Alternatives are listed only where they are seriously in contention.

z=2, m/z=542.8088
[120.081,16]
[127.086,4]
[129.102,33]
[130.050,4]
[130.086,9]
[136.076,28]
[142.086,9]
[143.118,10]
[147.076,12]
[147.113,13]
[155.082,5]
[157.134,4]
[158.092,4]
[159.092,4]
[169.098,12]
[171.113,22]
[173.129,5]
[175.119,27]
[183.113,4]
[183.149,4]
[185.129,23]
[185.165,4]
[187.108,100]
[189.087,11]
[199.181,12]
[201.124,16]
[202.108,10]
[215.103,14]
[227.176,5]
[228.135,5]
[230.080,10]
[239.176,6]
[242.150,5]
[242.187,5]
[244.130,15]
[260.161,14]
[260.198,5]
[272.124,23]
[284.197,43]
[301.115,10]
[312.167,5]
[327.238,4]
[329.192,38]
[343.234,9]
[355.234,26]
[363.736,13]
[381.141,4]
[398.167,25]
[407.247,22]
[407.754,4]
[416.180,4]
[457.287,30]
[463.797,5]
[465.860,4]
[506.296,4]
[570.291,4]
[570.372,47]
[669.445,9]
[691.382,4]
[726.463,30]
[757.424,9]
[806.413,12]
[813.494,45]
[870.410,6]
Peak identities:
175.119: y1 +R
329.192: y3 +PG
457.287: y4 +K
570.372: y5 +I
669.445: y6 +V
726.463: y7 +G
363.736: y7²⁺
813.494: y8 +S
407.247: y8²⁺
463.797: y9²⁺ +I
272.124: b2 +(+43.01)-DI
416.180: b4 +SG
158.092: y1-NH3
312.167: y3-NH3
398.167: b4-H2O
244.130: a2
Assignment: (+43.01)-DISGVIKPGR (confidence 0.85)
Calculated monoisotopic mass: 1083.6037 Da
Precursor mass error: -0.6 ppm
Matched intensity: 37%

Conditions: In terms of species, the sample is from Arabidopsis thaliana. Experimental condition: material: seedlings; time: 10 days growth; medium: liquid half-strength Murashige and Skoog with 1% sucrose; extract: microsomal fraction, anti-GFP immunoprecipitation. Peptides were produced with trypsin as the protease. MS instrument: Q Exactive HF | fragmentation: HCD.